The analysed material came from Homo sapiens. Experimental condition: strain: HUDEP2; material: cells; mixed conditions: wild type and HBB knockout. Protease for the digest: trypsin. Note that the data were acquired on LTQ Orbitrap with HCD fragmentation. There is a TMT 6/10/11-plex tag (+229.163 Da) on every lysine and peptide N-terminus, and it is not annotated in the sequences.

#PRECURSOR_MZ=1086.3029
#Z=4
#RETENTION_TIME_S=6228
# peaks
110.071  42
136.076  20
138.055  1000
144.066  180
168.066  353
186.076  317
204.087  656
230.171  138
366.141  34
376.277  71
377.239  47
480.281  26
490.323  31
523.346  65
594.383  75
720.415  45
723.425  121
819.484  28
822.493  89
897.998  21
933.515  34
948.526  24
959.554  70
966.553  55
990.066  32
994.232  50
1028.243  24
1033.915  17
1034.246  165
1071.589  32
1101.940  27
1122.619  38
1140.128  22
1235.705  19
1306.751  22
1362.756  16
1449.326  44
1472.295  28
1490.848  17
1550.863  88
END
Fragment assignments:
376.277 y_1 +K
523.346 y_2 +F
594.383 y_3 +A
723.425 y_4 +E
822.493 y_5 +V
959.554 y_6 +H
480.281 y_6++
1122.619 y_7 +Y
1235.705 y_8 +L
1306.751 y_9 +A
377.239 b_1 +F
490.323 b_2 +L
720.415 b_4 +TE
819.484 b_5 +V
948.526 b_6 +E
966.553 y_13-H2O++
138.055 HexNAc fragment oxonium
144.066 HexNAc fragment oxonium
168.066 HexNAc-2H2O oxonium
186.076 HexNAc-H2O oxonium
204.087 HexNAc oxonium
366.141 HexHexNAc oxonium
1034.246 Y1+++
1101.940 Y2+++
1449.326 Y0++
1550.863 Y1++
110.071 immonium H
136.076 immonium Y
230.171 cleaved tag
Rank 1: FLTEVEKNATALYHVEAFK plus an N-glycan near 1445 Da; its composition is open
Probability: 90%
Precursor neutral mass: 4341.182 Da